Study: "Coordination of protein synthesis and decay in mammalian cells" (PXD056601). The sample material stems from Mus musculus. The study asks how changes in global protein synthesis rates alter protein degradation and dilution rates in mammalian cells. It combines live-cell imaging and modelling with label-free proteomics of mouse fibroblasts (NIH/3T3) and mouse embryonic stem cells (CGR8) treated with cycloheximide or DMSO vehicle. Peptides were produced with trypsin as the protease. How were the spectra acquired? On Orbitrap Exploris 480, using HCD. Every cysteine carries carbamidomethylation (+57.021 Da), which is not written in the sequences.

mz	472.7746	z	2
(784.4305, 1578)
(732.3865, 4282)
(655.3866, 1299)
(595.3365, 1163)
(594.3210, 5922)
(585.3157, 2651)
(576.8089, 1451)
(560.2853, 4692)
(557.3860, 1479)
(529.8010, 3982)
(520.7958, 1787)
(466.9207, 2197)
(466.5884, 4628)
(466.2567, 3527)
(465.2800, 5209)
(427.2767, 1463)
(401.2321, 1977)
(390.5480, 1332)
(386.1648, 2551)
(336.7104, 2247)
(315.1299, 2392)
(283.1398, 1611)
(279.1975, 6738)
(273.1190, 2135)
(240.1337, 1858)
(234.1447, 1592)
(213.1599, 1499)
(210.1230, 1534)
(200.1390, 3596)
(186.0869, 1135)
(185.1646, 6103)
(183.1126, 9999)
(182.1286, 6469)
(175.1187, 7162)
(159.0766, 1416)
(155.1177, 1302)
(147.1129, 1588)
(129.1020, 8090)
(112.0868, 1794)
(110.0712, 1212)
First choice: IVANEAISK - strong
Monoisotopic mass: 943.5338 Da; Precursor mass error: +0.8 ppm; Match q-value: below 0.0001; Precursor neutral mass: 943.535 Da; Order taken from the database: I1-V2, A3-I7
Labelled peaks:
y1-H2O: 129.1020
y1: 147.1129
a2: 185.1646
b2: 213.1599
y2: 234.1447
y4-NH3: 401.2321
y7: 732.3865